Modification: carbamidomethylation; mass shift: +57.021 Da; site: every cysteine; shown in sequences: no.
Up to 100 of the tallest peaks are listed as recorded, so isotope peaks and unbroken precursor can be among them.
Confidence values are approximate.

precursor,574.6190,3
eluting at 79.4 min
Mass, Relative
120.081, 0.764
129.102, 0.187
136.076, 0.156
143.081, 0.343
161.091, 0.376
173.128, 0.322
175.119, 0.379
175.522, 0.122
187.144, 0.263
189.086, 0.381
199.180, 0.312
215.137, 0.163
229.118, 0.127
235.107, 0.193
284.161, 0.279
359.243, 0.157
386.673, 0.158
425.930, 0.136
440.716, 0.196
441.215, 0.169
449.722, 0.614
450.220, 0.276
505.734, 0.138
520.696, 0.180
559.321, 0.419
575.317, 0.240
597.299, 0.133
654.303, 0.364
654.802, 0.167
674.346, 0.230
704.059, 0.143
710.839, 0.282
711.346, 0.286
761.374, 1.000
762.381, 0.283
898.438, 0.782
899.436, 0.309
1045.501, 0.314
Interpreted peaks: 761.374 (y7), 898.438 (y8), 120.081 (imm. F), 449.722 (y8^2+), 559.321 (y5), 189.086 (b2), 175.119 (y1), 161.091 (a2), 654.303 (y11^2+), 1045.501 (y9), 899.436 (y8 M+1), 711.346 (y12^2+ M+1), 762.381 (y7 M+1), 710.839 (y12^2+), 284.161 (b3-18), 450.220 (y8^2+ M+1), 187.144 (internal-TL-28), 674.346 (y6), 440.716 (y8-18^2+), 441.215 (y8-18^2+ M+1), 654.802 (y11^2+ M+1), 215.137 (internal-TL), 359.243 (y3), 229.118 (internal-LD)
Top hit: STLLDFFHSDAEALR
Conf.: near certain
Modified residues: none
Chemical formula: C77H116N20O25
Monoisotopic mass: 1720.8420 Da
Precursor error: -4.0 ppm
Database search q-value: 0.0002
From protein: Leukotriene A(4) hydrolase (ASPBRDRAFT_200201, A0A1L9U763)

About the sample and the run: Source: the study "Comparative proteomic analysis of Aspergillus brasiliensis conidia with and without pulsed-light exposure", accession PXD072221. The origin of the sample is Aspergillus brasiliensis CBS 101740. The sample: strain: CBS 101740; material: conidia; treatment: pulsed light; dose: 1.24 J/cm2. The digesting enzyme was trypsin. Mass spectrometer: Q Exactive HF.